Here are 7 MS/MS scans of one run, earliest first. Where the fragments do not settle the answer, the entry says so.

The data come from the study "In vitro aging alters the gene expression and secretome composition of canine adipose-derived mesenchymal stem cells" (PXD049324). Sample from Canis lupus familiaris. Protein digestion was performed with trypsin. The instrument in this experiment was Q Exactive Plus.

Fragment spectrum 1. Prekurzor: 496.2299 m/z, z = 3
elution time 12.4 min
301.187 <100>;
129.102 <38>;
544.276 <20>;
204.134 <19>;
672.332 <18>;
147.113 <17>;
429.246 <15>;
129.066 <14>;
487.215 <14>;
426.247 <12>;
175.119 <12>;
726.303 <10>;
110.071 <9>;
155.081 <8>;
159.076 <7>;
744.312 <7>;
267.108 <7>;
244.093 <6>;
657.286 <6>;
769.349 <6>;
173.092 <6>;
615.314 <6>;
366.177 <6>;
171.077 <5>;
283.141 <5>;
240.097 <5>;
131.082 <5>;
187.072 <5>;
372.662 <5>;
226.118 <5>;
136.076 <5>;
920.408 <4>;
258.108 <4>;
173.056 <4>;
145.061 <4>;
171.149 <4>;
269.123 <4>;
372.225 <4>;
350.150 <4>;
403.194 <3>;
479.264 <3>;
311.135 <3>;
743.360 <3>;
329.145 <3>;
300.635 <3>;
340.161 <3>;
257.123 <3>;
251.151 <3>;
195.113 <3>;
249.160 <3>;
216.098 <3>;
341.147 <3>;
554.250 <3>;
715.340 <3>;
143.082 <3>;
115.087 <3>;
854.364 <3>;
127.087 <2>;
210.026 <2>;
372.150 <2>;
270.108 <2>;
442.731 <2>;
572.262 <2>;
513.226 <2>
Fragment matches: 147.113 = y1; 204.134 = y2; 301.187 = y3; 372.225 = y4; 429.246 = y5; 544.276 = y6; 615.314 = y7; 672.332 = y8; 743.360 = y9; 715.340 = y16^2; 173.056 = b2; 487.215 = b5; 300.635 = b6^2; 657.286 = b7; 329.145 = b7^2; 744.312 = b8; 372.662 = b8^2; 129.102 = y1-H2O; 283.141 = b3-H2O; 340.161 = b4-H2O; 341.147 = b4-NH3; 171.077 = b4-NH3^2; 726.303 = b8-H2O; 854.364 = b10-H2O; 145.061 = a2; 127.087 = internal PG-CO; 129.066 = internal AG; 131.082 = internal SA-CO; 155.081 = internal PG; 159.076 = internal SA; 187.072 = internal GE; 216.098 = internal GSA; 226.118 = internal GAP; 240.097 = internal P[+15.9949]GS-H2O; 244.093 = internal GAD; 258.108 = internal P[+15.9949]GS
Call: GDKGEP[+15.9949]GSAGADGAPGK
Match probability: 0.75
Alternative assignments: nothing close

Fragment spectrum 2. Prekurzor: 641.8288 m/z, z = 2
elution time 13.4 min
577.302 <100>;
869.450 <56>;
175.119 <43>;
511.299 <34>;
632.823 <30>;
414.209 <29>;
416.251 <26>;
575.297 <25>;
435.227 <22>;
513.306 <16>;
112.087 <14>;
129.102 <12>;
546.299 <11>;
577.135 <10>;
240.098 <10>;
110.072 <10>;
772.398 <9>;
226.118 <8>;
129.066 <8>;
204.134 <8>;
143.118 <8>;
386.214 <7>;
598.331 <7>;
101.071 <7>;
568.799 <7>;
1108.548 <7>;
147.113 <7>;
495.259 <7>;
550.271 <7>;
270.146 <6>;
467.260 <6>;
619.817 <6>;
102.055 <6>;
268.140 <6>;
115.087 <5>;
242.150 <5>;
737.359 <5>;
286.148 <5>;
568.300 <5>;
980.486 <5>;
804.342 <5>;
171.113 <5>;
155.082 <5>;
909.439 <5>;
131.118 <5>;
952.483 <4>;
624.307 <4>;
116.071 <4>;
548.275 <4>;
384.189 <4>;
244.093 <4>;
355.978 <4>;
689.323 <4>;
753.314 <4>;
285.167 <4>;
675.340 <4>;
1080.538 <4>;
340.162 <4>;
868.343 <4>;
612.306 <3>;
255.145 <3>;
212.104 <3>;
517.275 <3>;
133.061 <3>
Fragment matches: 175.119 = y1; 546.299 = y5; 675.340 = y6; 772.398 = y7; 869.450 = y8; 435.227 = y8^2; 577.302 = y10^2; 414.209 = b3; 737.359 = b6; 909.439 = b8; 980.486 = b9; 1108.548 = b10; 285.167 = y2-H2O; 286.148 = y2-NH3; 568.300 = y10-H2O^2; 568.799 = y10-NH3^2; 240.098 = b2-H2O; 102.055 = a1; 386.214 = a3; 952.483 = a9; 1080.538 = a10; 632.823 = prec-H2O^2; 101.071 = imm. Q; 112.087 = imm. R-NH3
Call: EQRPPETAAQR
Match probability: 0.99
Alternative assignments: nothing close

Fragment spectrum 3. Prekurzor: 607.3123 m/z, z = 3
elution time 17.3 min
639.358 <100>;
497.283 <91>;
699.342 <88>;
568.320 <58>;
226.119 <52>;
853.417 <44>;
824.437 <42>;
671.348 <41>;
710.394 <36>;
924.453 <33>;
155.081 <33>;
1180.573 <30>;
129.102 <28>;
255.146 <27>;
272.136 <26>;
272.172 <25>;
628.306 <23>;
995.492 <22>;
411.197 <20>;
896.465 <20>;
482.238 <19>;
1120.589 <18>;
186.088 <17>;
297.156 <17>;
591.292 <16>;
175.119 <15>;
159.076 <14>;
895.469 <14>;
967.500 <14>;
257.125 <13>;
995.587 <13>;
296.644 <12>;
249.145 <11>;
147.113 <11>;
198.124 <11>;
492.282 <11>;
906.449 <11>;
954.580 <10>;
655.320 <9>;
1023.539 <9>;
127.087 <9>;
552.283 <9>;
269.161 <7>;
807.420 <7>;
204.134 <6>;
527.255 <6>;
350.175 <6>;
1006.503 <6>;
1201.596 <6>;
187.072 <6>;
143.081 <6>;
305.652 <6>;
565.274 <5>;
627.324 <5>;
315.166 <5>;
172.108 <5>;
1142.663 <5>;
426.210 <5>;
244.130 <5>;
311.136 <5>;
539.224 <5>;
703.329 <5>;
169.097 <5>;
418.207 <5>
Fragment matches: 175.119 = y1; 272.172 = y2; 497.283 = y4; 249.145 = y4^2; 568.320 = y5; 639.358 = y6; 710.394 = y7; 824.437 = y8; 895.469 = y9; 1023.539 = y11; 1120.589 = y12; 272.136 = b2; 426.210 = b4; 527.255 = b5; 628.306 = b6; 699.342 = b7; 350.175 = b7^2; 853.417 = b9; 924.453 = b10; 995.492 = b11; 1180.573 = b13; 255.146 = y2-NH3; 1006.503 = y11-NH3; 552.283 = y12-NH3^2; 305.652 = b6-H2O^2; 418.207 = b9-H2O^2; 906.449 = b10-H2O; 671.348 = a7; 896.465 = a10; 967.500 = a11; 127.087 = internal PG-CO; 143.081 = internal AA; 155.081 = internal PG; 159.076 = internal GT; 169.097 = internal AP; 186.088 = internal AN; 198.124 = internal PQ-CO; 226.119 = internal PQ; 257.125 = internal AAN; 297.156 = internal APQ; 411.197 = internal PGAAN; 482.238 = internal PGAANA
Call: RDPGTTAPGAANAAAPQPR selected as M+1
Match probability: 0.99
Alternative assignments: nothing close

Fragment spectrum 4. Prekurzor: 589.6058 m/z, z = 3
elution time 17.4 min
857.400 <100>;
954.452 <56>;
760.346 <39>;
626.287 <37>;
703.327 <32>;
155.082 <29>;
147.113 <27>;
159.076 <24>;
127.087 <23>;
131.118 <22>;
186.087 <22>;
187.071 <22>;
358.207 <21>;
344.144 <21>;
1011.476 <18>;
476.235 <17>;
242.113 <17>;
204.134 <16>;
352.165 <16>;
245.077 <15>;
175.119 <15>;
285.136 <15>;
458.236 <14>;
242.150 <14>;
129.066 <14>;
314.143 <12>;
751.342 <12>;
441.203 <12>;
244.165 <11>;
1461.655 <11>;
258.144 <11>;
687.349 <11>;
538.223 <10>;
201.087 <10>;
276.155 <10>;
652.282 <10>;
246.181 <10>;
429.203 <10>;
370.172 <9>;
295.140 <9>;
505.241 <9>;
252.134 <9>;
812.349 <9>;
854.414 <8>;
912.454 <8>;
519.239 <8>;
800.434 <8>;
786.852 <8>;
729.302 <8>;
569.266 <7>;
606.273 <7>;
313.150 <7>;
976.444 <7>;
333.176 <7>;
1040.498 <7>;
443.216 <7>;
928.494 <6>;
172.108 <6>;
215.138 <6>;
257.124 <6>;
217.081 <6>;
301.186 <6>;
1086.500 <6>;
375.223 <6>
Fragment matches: 147.113 = y1; 204.134 = y2; 333.176 = y3; 519.239 = y5; 606.273 = y6; 703.327 = y7; 352.165 = y7^2; 760.346 = y8; 857.400 = y9; 429.203 = y9^2; 954.452 = y10; 1011.476 = y11; 187.071 = b2; 812.349 = b10; 538.223 = b7-H2O; 159.076 = a2; 127.087 = internal PG-CO; 129.066 = internal AG; 155.082 = internal PG; 186.087 = internal QG; 242.113 = internal PGS; 252.134 = internal GPP; 257.124 = internal GAQ; 313.150 = internal PGSA; 370.172 = internal PGSAG
Call: GEPGSAGAQGPPGPSGEEGK selected as M+1
Match probability: 0.99
Alternative assignments: nothing close

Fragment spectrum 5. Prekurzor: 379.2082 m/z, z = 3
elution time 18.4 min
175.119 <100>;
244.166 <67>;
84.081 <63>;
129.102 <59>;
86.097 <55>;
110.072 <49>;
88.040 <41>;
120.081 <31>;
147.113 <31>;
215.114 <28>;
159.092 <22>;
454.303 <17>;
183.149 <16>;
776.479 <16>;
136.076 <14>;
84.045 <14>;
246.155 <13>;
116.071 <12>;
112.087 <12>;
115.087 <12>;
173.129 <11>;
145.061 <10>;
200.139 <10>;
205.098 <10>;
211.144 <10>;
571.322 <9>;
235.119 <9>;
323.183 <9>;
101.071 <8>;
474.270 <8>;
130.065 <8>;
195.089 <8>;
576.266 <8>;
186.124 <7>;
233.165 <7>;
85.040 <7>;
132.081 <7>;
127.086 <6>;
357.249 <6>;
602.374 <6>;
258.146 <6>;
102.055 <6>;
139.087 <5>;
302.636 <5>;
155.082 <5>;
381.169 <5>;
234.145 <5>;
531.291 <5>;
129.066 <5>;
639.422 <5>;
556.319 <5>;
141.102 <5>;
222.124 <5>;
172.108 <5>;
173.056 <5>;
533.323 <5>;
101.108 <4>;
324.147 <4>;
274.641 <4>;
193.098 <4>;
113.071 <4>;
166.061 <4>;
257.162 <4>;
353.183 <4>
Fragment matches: 147.113 = y1; 244.166 = y2; 357.249 = y3; 454.303 = y4; 639.422 = y6; 776.479 = y7; 173.056 = b2; 129.102 = y1-H2O; 381.169 = b7-NH3^2; 88.040 = a1; 145.061 = a2; 323.183 = internal HGK; 84.081 = imm. K-NH3; 86.097 = imm. L/I; 101.108 = imm. K; 110.072 = imm. H; 159.092 = imm. W
Call: DGWHGKPLPK selected as M+1
Match probability: 0.99
Alternative assignments: nothing close

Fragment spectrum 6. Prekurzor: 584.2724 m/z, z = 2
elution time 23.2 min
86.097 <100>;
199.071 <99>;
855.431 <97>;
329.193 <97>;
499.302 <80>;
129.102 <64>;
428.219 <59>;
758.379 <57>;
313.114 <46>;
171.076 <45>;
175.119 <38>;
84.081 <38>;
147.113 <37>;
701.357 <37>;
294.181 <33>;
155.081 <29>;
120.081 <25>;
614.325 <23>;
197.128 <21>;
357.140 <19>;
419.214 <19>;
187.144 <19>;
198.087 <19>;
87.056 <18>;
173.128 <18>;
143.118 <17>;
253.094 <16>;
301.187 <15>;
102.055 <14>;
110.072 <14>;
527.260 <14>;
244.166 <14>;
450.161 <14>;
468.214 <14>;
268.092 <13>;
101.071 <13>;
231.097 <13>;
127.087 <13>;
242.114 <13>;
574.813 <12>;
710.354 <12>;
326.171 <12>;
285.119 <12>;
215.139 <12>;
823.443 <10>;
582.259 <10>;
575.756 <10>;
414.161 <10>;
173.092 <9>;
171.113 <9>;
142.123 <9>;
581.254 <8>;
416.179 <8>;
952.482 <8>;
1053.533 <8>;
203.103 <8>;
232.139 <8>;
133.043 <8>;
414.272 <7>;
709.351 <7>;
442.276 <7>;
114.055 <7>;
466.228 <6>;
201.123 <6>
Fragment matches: 175.119 = y1; 232.139 = y2; 329.193 = y3; 442.276 = y4; 499.302 = y5; 614.325 = y6; 701.357 = y7; 758.379 = y8; 855.431 = y9; 428.219 = y9^2; 199.071 = b2; 313.114 = b3; 419.214 = y9-H2O^2; 450.161 = b5-NH3; 114.055 = a1; 171.076 = a2; 285.119 = a3; 575.756 = prec-NH3^2; 127.087 = internal PG-CO; 143.118 = internal GL-CO; 155.081 = internal PG; 171.113 = internal GL; 242.114 = internal PGS; 357.140 = internal PGSD; 414.161 = internal PGSDG; 86.097 = imm. L/I; 87.056 = imm. N
Call: [+26.0157]-DGNPGSDGLPGR
Match probability: 0.90
Alternative assignments: nothing close

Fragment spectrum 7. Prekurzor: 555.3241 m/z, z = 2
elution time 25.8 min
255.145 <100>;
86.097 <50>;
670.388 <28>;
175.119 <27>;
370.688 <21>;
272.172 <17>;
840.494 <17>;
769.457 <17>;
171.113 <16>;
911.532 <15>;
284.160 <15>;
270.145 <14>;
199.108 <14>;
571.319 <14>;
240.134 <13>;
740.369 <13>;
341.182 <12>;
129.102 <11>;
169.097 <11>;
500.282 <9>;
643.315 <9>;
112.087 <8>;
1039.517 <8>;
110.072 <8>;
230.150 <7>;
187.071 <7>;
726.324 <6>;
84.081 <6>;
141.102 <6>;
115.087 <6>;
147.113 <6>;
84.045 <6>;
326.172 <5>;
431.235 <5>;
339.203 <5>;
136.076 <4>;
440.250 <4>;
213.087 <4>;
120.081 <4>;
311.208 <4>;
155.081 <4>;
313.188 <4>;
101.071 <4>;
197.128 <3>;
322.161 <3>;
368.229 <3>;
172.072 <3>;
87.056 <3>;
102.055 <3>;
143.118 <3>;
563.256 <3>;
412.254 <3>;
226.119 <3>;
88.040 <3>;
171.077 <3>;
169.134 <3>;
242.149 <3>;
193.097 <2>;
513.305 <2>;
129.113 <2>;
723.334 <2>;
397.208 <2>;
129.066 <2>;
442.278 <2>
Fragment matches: 175.119 = y1; 500.282 = y4; 571.319 = y5; 670.388 = y6; 769.457 = y7; 840.494 = y8; 911.532 = y9; 199.108 = b2; 270.145 = b3; 341.182 = b4; 440.250 = b5; 171.113 = a2; 242.149 = a3; 313.188 = a4; 412.254 = a5; 240.134 = internal PAA; 326.172 = internal PVE; 339.203 = internal PAAV; 397.208 = internal APVE; 84.045 = imm. E-H2O; 102.055 = imm. E; 112.087 = imm. R-NH3; 129.113 = imm. R
Call: TPAAVVAPVER
Match probability: 0.90
Alternative assignments: nothing close